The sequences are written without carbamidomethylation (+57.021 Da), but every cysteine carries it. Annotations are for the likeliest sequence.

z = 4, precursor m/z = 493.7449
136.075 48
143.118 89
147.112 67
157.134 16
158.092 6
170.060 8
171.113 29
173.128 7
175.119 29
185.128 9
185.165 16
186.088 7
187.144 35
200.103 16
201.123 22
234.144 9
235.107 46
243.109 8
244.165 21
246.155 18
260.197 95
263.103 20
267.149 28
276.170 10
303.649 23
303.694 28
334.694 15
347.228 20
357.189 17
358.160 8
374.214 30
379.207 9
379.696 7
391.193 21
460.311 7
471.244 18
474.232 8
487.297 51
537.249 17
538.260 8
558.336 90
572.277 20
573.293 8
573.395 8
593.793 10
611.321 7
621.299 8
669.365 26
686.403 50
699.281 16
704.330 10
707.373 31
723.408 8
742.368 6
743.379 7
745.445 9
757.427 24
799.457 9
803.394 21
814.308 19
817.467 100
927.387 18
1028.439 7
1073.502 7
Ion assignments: y1 (147.112); y2 (260.197); a2 (267.149); y9++ (537.249); b4 (538.260); y10++ (593.793); y6 (707.373); y9 (1073.502)
Peptide call: FFKDFTLDNHGQFDLK (0.90)
Molecular formula: C93H130N22O26
Calculated monoisotopic mass: 1970.9527 Da
Error: -1.1 ppm
Intensity explained: 18%
Cleavages seen: 6 of 15
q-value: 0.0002
Source protein: ATP-dependent helicase/deoxyribonuclease subunit B (rexB, Q8DT75)
Location: 421-436
Organism: Streptococcus mutans
Neutral mass: 1970.950 Da
Residues whose order the peaks leave open: F1-D4, F5-T6, D8-H10, G11-D14
Probably mixed in: FGQGMSLAQALQAR [z=3] - y1 (175.119); y2 (246.155); y3 (374.214); y4 (487.297); y5 (558.336); y7 (757.427)

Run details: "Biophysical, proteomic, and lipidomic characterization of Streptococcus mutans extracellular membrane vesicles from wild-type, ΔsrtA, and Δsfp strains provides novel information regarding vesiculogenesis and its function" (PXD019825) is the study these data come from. Taxonomy: Streptococcus mutans serotype C. Sample details: material: cytoplasmic membrane; medium: Terleckyj defined medium; genotype: wild type. Digest: trypsin. Which instrument? Q Exactive HF.